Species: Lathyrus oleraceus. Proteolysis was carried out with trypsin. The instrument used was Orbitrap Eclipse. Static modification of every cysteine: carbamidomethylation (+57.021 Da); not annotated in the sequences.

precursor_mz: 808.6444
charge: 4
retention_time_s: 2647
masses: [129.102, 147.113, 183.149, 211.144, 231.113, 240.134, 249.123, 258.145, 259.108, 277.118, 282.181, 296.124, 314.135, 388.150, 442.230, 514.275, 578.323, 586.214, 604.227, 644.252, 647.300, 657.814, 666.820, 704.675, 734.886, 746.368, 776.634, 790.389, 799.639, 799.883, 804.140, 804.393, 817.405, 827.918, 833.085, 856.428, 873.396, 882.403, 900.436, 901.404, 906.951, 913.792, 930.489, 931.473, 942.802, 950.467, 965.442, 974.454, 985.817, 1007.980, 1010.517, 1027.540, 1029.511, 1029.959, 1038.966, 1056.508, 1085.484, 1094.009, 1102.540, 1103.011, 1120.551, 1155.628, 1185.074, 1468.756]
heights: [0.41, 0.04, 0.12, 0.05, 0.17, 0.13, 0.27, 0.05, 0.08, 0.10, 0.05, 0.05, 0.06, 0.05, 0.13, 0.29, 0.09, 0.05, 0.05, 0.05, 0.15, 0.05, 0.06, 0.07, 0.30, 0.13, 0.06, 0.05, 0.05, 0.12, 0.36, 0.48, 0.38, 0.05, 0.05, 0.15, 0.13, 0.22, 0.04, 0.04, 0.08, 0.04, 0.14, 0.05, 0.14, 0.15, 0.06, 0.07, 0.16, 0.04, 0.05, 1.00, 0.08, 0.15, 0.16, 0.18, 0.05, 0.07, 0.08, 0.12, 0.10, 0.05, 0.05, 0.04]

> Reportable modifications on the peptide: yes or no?
No, there is none to report.

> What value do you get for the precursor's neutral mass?
3230.548 Da = 4 × (m/z − 1.00728).

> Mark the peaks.
147.113 → y1
647.300 → y5
746.368 → y6
817.405 → y7
930.489 → y8
1027.540 → y9
514.275 → y9++
1155.628 → y10
578.323 → y10++
1468.756 → y13
734.886 → y13++
827.918 → y15++
856.428 → y16++
906.951 → y17++
950.467 → y18++
1007.980 → y19++
1056.508 → y20++
704.675 → y20+++
1185.074 → y22++
790.389 → y22+++
833.085 → y23+++
913.792 → y25+++
942.802 → y26+++
985.817 → y27+++
277.118 → b2
1120.551 → b9
666.820 → b11++
882.403 → b16++
974.454 → b18++
1038.966 → b19++
1103.011 → b20++
900.436 → b25+++
129.102 → y1-H2O
258.145 → y2-H2O
1010.517 → y9-NH3
259.108 → b2-H2O
388.150 → b3-H2O
604.227 → b5-H2O
1102.540 → b9-H2O
657.814 → b11-H2O++
873.396 → b16-H2O++
965.442 → b18-H2O++
1029.959 → b19-H2O++
1094.009 → b20-H2O++
249.123 → a2
804.140 → prec-H2O++++
804.393 → prec-NH3++++
183.149 → int. PI-CO
211.144 → int. PI
282.181 → int. PIA
296.124 → int. EPS-H2O
314.135 → int. EPS
442.230 → int. PSEK

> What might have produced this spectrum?
EFESELKKEPDSTGGEPSEKPIAVNEQEK - 99%

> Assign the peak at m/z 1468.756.
mz=1468.756; ion=y13; description=the last 13 residues (PSEKPIAVNEQEK), charge 1+